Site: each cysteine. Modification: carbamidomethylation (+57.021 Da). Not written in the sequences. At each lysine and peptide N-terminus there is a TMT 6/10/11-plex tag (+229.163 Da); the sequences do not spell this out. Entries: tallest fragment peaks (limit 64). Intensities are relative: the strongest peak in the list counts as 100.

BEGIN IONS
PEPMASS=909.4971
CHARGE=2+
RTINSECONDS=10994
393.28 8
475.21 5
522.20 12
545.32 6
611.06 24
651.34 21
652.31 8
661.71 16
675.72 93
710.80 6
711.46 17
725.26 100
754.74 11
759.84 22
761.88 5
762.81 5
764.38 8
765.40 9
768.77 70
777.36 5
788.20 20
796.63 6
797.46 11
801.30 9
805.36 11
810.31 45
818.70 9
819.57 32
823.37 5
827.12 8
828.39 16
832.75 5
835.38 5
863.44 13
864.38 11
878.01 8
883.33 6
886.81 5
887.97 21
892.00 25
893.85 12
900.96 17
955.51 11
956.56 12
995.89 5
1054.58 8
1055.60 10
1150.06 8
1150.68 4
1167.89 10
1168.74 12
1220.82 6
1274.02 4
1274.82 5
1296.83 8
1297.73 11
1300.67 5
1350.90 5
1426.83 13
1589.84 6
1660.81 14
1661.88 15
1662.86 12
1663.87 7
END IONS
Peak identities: 955.51 y6+, 1054.58 y7+ +V, 1167.89 y8+ +I, 1296.83 y9+ +E, 393.28 b1+ +Y, 522.20 b2+ +E, 651.34 b3+ +E, 764.38 b4+ +I, 863.44 b5+ +V, 1220.82 b6+ +K, 611.06 b6++, 675.72 b7++ +E, 725.26 b8++ +V, 768.77 b9++ +S, 1150.68 y8-NH3+, 835.38 a5+, 652.31 b3+ isotope
Assignment: YEEIVKEVSTY
How sure: 99%
Chemical formula: C78[13C]8H134N14[15N]2O26 | Theoretical neutral mass: 1816.9864 Da | Cleavages seen: 9 of 10 | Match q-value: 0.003 | Peptide ends: one end was not made by the enzyme

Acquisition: The origin of the sample is Rattus norvegicus. Liver homogenised, or plasma depleted of six abundant proteins; SDS denaturation, TCEP/iodoacetamide, acetone precipitation, trypsin/LysC digest, TMT labelling, high-pH reversed-phase fractionation into 8 fractions; nanoLC C18 75 cm, Orbitrap Fusion Lumos SPS-MS3. The sample: strain: Han Wistar (RjHan:WI); time: 12 weeks on diet; diet: CDAA and CSAA animals mixed in one TMT plex. The proteins were cleaved with trypsin. Fragment spectra were generated by CID and measured on Orbitrap Fusion Lumos. Low-resolution MS/MS; allow 0.5 m/z on fragment masses.